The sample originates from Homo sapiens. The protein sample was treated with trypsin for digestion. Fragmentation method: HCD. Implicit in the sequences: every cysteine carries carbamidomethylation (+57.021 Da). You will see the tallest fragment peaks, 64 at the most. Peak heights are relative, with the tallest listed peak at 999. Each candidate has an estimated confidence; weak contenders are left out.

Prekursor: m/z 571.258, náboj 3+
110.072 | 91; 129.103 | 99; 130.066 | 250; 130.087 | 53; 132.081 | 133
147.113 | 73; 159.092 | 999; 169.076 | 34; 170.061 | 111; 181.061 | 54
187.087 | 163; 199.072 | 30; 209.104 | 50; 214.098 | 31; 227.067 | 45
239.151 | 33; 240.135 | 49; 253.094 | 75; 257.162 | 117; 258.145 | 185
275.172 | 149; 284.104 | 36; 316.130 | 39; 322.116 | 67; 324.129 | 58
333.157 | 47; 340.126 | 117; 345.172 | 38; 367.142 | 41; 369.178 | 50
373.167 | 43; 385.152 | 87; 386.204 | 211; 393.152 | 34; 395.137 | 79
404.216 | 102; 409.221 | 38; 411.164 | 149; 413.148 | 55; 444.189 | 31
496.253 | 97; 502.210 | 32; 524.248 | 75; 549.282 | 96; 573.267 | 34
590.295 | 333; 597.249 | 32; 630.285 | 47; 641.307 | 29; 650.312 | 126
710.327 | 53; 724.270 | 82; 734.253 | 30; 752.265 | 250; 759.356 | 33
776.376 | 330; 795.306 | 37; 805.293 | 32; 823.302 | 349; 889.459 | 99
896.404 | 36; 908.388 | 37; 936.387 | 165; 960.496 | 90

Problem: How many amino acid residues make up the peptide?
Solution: It contains 13 residues.

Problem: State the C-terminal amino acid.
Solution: Lysine [K].

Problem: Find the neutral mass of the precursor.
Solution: The m/z less the proton mass (1.00728), all multiplied by 3, is 1710.752 Da.

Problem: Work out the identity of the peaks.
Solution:
- 147.113: y1 +K
- 275.172: y2 +Q
- 404.216: y3 +E
- 590.295: y4 +W
- 776.376: y5 +W
- 889.459: y6 +I
- 960.496: y7 +A
- 549.282: y8++ +H
- 650.312: y10++ +SD
- 227.067: b2 +[Gln->pyro-Glu]-QD
- 413.148: b3 +W
- 752.265: b6 +SDH
- 823.302: b7 +A
- 936.387: b8 +I
- 129.103: y1-H2O
- 130.087: y1-NH3
- 257.162: y2-H2O
- 258.145: y2-NH3
- 386.204: y3-H2O
- 573.267: y4-NH3
- 759.356: y5-NH3
- 641.307: y10-H2O++
- 395.137: b3-H2O
- 734.253: b6-H2O
- 805.293: b7-H2O
- 199.072: a2
- 385.152: a3
- 724.270: a6
- 795.306: a7
- 908.388: a8
- 209.104: internal-HA
- 253.094: internal-DH
- 316.130: internal-WE
- 322.116: internal-SDH-H2O
- 324.129: internal-DHA
- 340.126: internal-SDH
- 345.172: internal-WW-CO
- 373.167: internal-WW
- 411.164: internal-SDHA
- 444.189: internal-WEQ
- 502.210: internal-WWE
- 110.072: Imm-H
- 159.092: Imm-W

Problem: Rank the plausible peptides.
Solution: [Gln->pyro-Glu]-QDWSDHAIWWEQK - 99%